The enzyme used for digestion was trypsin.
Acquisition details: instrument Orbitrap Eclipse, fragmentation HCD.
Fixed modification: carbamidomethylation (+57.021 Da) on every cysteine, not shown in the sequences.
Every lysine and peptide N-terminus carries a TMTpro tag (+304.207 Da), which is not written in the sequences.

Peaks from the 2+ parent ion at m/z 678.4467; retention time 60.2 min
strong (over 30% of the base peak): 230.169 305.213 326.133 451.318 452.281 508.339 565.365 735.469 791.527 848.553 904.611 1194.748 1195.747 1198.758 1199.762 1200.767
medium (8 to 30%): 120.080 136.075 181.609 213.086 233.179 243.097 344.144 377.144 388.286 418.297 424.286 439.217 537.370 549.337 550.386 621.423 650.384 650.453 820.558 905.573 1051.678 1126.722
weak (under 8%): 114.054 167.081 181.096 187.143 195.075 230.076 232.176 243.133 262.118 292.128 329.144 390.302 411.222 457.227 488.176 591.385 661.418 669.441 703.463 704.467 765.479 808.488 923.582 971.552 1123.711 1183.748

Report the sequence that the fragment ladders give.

Precursor neutral mass is 1354.879 Da (m/z 678.4467, charge state 2+).

y ladder, starting at 19.018 for water plus a proton, read from the C-terminus:
y1 451.318: +432.300 = K(+304.21)
y2 508.339: +57.021 = G
y3 621.423: +113.084 = L/I
y5 791.527: +170.104 = perhaps A + V, or G + L/I (order unknown)
y6 904.611: +113.084 = L/I
Difference between MH+ and the last y ion: 451.28 = F with the terminal +304.21

From a start of one proton (1.007), the b ions read from the N-terminal end:
b1 452.281: +451.274 = F with the terminal +304.21
b2 565.365: +113.084 = L/I
b4 735.469: +170.104 = perhaps A + V, or G + L/I (order unknown)
b5 848.553: +113.084 = L/I
b6 905.573: +57.020 = G
MH+ - H2O - last b ion: 432.30 = K(+304.21)

Result: FL[170.104 Da]LGK, incomplete where a mass is shown. L = Leu or Ile.

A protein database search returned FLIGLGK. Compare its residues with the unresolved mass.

Gap 170.104 -> IG (170.106)
Whole peptide: calculated 1354.883 Da, measured 1354.879.

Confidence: fairly confident
Assigned peaks:
120.080 → F immonium
305.213 → whole tag
424.286 → a1
451.318 → y1
452.281 → b1
508.339 → y2
537.370 → a2
565.365 → b2
621.423 → y3
650.453 → a3
661.418 → y4-NH3
669.441 → p-H2O 2+
735.469 → b4
791.527 → y5
820.558 → a5
848.553 → b5
904.611 → y6
905.573 → b6